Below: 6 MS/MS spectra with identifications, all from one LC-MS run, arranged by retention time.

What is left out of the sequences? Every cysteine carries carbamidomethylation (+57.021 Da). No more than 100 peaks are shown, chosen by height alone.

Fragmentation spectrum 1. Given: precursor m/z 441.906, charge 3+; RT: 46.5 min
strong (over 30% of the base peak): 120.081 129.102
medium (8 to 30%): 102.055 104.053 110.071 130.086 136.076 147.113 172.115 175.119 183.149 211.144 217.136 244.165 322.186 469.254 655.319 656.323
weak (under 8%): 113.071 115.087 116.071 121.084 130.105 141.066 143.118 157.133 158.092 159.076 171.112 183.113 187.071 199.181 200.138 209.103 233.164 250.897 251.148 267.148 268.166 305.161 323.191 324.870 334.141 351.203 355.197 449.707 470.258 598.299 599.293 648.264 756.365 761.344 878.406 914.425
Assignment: AKPLGTTGEFFR (98%)
Matched peaks:
- 175.12: y1
- 322.19: y2
- 469.25: y3
- 598.30: y4
- 655.32: y5
- 756.37: y6
- 914.43: y8
- 200.14: b2
- 158.09: y1-NH3
- 305.16: y2-NH3
- 183.11: b2-NH3
- 355.20: b8-NH3++
- 268.17: int. PLG
- 334.14: int. GEF
- 470.26: int. PLGTT
- 102.06: immonium E
- 120.08: immonium F
- 121.08: immonium F isotope
- 323.19: y2 isotope
- 656.32: y5 isotope

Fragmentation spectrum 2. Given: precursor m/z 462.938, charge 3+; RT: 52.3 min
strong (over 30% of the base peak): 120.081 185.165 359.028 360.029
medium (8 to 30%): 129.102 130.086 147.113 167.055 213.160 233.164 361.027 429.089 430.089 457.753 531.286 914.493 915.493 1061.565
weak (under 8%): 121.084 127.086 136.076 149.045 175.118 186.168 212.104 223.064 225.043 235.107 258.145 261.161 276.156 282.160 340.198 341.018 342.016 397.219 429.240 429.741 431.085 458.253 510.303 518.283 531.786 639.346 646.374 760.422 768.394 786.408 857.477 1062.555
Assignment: IVIFGPNKLEEK (99%)
Matched peaks:
- 147.11: y1
- 276.16: y2
- 518.28: y4
- 646.37: y5
- 760.42: y6
- 857.48: y7
- 429.24: y7++
- 914.49: y8
- 457.75: y8++
- 1061.57: y9
- 531.29: y9++
- 213.16: b2
- 129.10: y1-H2O
- 130.09: y1-NH3
- 258.15: y2-H2O
- 185.17: a2
- 212.10: int. PN
- 233.16: int. IF-CO
- 261.16: int. IF
- 340.20: int. PNK
- 397.22: int. GPNK
- 120.08: immonium F
- 121.08: immonium F isotope
- 186.17: a2 isotope
- 429.74: y7++ isotope
- 458.25: y8++ isotope
- 531.79: y9++ isotope
- 915.49: y8 isotope

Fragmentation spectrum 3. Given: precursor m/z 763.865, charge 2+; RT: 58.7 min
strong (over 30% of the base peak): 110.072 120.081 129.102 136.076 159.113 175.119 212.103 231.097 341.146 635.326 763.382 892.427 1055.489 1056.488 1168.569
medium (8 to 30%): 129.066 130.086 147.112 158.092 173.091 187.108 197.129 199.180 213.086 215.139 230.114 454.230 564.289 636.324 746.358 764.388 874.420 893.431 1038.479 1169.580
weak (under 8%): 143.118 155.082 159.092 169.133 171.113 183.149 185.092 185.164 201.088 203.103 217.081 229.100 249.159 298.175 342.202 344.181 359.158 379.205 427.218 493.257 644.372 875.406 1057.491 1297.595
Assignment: GATELYEQAANGFR (99%)
Matched peaks:
- 175.12: y1
- 379.21: y3
- 493.26: y4
- 564.29: y5
- 635.33: y6
- 892.43: y8
- 1055.49: y9
- 1168.57: y10
- 1297.60: y11
- 129.07: b2
- 230.11: b3
- 359.16: b4
- 158.09: y1-NH3
- 746.36: y7-NH3
- 874.42: y8-H2O
- 875.41: y8-NH3
- 1038.48: y9-NH3
- 212.10: b3-H2O
- 341.15: b4-H2O
- 454.23: b5-H2O
- 155.08: int. AT-H2O
- 173.09: int. AT
- 203.10: int. TE-CO
- 213.09: int. TE-H2O
- 231.10: int. TE
- 344.18: int. TEL
- 120.08: immonium F
- 136.08: immonium Y
- 636.32: y6 isotope
- 893.43: y8 isotope
- 1056.49: y9 isotope
- 1057.49: y9 2nd isotope
- 1169.58: y10 isotope

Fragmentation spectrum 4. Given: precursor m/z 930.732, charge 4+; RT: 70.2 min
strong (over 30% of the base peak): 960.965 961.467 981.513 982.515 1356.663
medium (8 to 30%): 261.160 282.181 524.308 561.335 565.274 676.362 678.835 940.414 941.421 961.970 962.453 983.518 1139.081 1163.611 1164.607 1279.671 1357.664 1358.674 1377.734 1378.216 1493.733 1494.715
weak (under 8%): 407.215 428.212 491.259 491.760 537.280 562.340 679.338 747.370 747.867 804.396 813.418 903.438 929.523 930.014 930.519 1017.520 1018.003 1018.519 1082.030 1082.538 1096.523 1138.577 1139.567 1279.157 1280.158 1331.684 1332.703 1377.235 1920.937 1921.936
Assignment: FLVDSYNKPVPAILEIPSKDHPYDPAHDSVLSR (90%)
Matched peaks:
- 561.34: y5
- 676.36: y6
- 813.42: y7
- 407.22: y7++
- 981.51: y9
- 491.26: y9++
- 1096.52: y10
- 1356.66: y12
- 678.84: y12++
- 1493.73: y13
- 747.37: y13++
- 1920.94: y17
- 960.97: y17++
- 1017.52: y18++
- 1082.03: y19++
- 1138.58: y20++
- 1279.16: y23++
- 1377.24: y25++
- 261.16: b2
- 1163.61: b10
- 1331.68: b12
- 903.44: y16-H2O++
- 282.18: int. PAI
- 428.21: int. PSKD
- 524.31: int. PAILE
- 565.27: int. PSKDH
- 491.76: y9++ isotope
- 562.34: y5 isotope
- 679.34: y12++ isotope
- 747.87: y13++ isotope
- 961.47: y17++ isotope
- 961.97: y17++ 2nd isotope
- 982.52: y9 isotope
- 983.52: y9 2nd isotope
- 1082.54: y19++ isotope
- 1139.08: y20++ isotope
- 1164.61: b10 isotope
- 1357.66: y12 isotope
- 1358.67: y12 2nd isotope
- 1921.94: y17 isotope

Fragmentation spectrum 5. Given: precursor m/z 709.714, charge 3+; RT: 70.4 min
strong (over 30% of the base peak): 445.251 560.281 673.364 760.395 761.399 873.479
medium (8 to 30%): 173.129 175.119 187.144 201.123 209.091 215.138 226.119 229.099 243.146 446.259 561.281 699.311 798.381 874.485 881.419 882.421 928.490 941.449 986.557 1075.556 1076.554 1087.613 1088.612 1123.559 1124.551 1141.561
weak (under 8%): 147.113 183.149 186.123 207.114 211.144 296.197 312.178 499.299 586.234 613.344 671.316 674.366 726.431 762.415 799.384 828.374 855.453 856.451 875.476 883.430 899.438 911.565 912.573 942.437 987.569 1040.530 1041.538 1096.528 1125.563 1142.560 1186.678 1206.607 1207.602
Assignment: NKPPSCGSLVTILSLDGGGVR (99%)
Matched peaks:
- 175.12: y1
- 445.25: y5
- 560.28: y6
- 673.36: y7
- 760.40: y8
- 873.48: y9
- 986.56: y10
- 1087.61: y11
- 1186.68: y12
- 243.15: b2
- 828.37: b8
- 941.45: b9
- 1040.53: b10
- 1141.56: b11
- 856.45: y9-NH3
- 226.12: b2-NH3
- 1123.56: b11-H2O
- 173.13: int. SL-CO
- 187.14: int. TI-CO
- 201.12: int. SL
- 215.14: int. TI
- 586.23: int. PPSCGS
- 446.26: y5 isotope
- 561.28: y6 isotope
- 674.37: y7 isotope
- 761.40: y8 isotope
- 874.49: y9 isotope
- 987.57: y10 isotope
- 1041.54: b10 isotope
- 1088.61: y11 isotope
- 1142.56: b11 isotope

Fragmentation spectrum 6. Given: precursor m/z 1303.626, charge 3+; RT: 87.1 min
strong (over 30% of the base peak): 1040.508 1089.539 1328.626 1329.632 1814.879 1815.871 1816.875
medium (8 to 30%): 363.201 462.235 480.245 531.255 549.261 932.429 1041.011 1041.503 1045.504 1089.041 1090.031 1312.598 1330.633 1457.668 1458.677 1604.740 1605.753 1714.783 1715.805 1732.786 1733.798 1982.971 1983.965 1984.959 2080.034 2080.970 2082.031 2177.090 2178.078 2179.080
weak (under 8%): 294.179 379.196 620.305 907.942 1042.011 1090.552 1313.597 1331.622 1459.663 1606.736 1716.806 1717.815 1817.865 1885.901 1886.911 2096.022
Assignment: [-17.0265]-QPIGTSAQSTDKDYKEPPPAPLFEPGELSSWSFYR (90%)
Matched peaks:
- 932.43: y7
- 1045.50: y8
- 1328.63: y11
- 1457.67: y12
- 1604.74: y13
- 1717.82: y14
- 1814.88: y15
- 907.94: y15++
- 1885.90: y16
- 1982.97: y17
- 2080.03: y18
- 1040.51: y18++
- 2177.09: y19
- 1089.04: y19++
- 379.20: b4
- 480.25: b5
- 1312.60: b13
- 1732.79: b16
- 462.24: b5-H2O
- 549.26: b6-H2O
- 620.31: b7-H2O
- 1714.78: b16-H2O
- 1715.81: b16-NH3
- 294.18: a3
- 363.20: int. PPPA
- 1041.01: y18++ isotope
- 1089.54: y19++ isotope
- 1313.60: b13 isotope
- 1329.63: y11 isotope
- 1330.63: y11 2nd isotope
- 1458.68: y12 isotope
- 1605.75: y13 isotope
- 1716.81: b16-NH3 isotope
- 1733.80: b16 isotope
- 1815.87: y15 isotope
- 1816.88: y15 2nd isotope
- 1817.87: y15 3rd isotope
- 1886.91: y16 isotope
- 1983.97: y17 isotope
- 1984.96: y17 2nd isotope
- 2178.08: y19 isotope
- 2179.08: y19 2nd isotope

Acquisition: The sample analysed here came from Arabidopsis thaliana. The sample: strain: Col-0; material: roots; treatment: naphthyl acetic acid; dose: 5 µM; time: 3 days after treatment (17 days growth); medium: 0.3x Murashige and Skoog, 1% sucrose, liquid; extract: anti-GFP co-immunoprecipitation of crosslinked microsomes. Protease used: trypsin. Measured on Q Exactive.